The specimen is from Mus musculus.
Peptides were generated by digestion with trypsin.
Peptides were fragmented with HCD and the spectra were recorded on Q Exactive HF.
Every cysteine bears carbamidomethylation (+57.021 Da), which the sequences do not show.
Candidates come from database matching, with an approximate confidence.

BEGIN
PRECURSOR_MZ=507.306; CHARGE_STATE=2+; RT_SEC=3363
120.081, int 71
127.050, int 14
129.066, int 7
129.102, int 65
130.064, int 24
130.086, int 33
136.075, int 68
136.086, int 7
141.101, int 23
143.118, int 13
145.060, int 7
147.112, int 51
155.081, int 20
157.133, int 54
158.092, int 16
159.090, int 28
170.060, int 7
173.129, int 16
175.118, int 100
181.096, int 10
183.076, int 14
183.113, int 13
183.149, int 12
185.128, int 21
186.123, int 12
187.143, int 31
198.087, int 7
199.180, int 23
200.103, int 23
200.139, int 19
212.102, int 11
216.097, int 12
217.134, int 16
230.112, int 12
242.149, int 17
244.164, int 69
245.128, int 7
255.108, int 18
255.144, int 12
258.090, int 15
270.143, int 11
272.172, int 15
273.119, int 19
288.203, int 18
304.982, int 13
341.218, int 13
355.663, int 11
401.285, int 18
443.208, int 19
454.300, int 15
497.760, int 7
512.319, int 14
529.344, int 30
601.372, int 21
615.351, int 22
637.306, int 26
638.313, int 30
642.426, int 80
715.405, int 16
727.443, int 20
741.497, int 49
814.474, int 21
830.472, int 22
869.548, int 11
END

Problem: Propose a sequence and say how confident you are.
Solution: GSQVLQILR
Est. probability: 99%

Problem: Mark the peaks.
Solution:
127.050: b2-H2O
145.060: b2
158.092: y1-NH3
175.118: y1
255.108: b3-H2O
273.119: b3
288.203: y2
341.218: int(QVL)
401.285: y3
454.300: int(VLQI)
512.319: y4-NH3
529.344: y4
642.426: y5
741.497: y6
869.548: y7

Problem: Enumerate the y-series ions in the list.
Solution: y1, y2, y3, y4, y5, y6 and y7.